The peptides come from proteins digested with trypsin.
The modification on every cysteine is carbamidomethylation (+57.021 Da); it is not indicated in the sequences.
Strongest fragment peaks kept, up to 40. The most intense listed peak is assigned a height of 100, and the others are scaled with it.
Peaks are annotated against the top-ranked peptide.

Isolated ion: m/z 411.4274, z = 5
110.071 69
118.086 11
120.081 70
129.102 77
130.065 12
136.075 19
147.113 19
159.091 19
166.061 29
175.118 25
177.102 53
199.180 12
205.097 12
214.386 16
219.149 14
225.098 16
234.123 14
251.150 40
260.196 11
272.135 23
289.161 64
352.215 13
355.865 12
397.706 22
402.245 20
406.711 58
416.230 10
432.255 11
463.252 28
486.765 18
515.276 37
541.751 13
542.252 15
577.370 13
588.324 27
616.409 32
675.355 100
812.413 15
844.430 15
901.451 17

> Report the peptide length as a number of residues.
A total of 18 residues.

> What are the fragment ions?
y1 +R at 175.118, y2 +N at 289.161, y3 +L at 402.245, y4 +W at 588.324, y5 +S at 675.355, y6 +H at 812.413, y6²⁺ at 406.711, y7²⁺ +I at 463.252, b6²⁺ at 352.215, b9²⁺ +PGD at 486.765, b10²⁺ +G at 515.276, y2-NH3 at 272.135, y6-H2O²⁺ at 397.706, b4-H2O at 416.230, int(GF-CO) at 177.102, int(GF) at 205.097, int(HS) at 225.098, int(IH) at 251.150, immonium H at 110.071, immonium F at 120.081, immonium W at 159.091

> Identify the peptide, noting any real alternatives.
KGFTLRPGDGVIHSWLNR
Certainty: 0.99
Lower-ranked matches: none found

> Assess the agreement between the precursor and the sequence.
m/z (calc) = 411.4276; error = -0.5 ppm.